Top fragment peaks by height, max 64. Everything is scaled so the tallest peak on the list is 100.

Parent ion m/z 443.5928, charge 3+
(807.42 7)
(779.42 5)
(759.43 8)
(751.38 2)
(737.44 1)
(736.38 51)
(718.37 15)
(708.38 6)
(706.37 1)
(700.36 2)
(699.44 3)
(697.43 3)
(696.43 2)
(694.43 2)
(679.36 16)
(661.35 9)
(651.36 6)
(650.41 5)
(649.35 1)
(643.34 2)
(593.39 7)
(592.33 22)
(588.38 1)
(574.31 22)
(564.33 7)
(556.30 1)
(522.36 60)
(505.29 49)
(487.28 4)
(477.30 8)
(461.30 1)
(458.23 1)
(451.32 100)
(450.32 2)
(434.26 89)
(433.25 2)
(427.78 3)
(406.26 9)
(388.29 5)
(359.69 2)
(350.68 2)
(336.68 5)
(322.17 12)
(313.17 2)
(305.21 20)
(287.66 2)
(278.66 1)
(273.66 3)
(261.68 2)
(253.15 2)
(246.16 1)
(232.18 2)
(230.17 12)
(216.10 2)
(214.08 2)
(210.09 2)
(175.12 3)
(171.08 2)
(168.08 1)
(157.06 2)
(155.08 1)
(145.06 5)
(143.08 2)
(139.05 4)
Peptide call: [+304.2071]-EASSGAAK[+304.2071]
Match probability: 99%
PTMs: a TMTpro tag on the N-terminus and a TMTpro tag on K8
Calculated monoisotopic mass: 1327.7593 Da
Precursor error: -2.0 ppm
Intensity explained: 83%
Bonds covered: 7 of 7
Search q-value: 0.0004
Protein match: Collagen alpha-1(VI) chain (COL6A1, P12109)
Protein positions: 929-936
Species: Homo sapiens
Ions assigned:
- internal-AA, 143.08
- internal-SG, 145.06
- internal-SGA, 216.10
- y2(2+), 261.68
- intact tag, 305.21
- a1, 406.26
- b1, 434.26
- y1, 451.32
- a2, 477.30
- b2-18, 487.28
- b2, 505.29
- y2, 522.36
- a3, 564.33
- b3-18, 574.31
- b3, 592.33
- y3, 593.39
- y4, 650.41
- a4, 651.36
- b4-18, 661.35
- b4, 679.36
- a5, 708.38
- b5-18, 718.37
- b5, 736.38
- y5, 737.44
- a6, 779.42
- b6, 807.42

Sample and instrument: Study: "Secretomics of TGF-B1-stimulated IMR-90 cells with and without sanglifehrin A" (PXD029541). The biological material was derived from Homo sapiens. Conditioned medium (secretome) of IMR-90 fibroblasts; trypsin digestion, TMT labelling, pooling and fractionation; LC-MS/MS on an Orbitrap Fusion Lumos. The sample: strain: IMR-90; material: lung fibroblast culture supernatant (secretome); method: TMT multiplexed, Orbitrap Fusion Lumos; extract: tryptic peptides. Digestion: trypsin.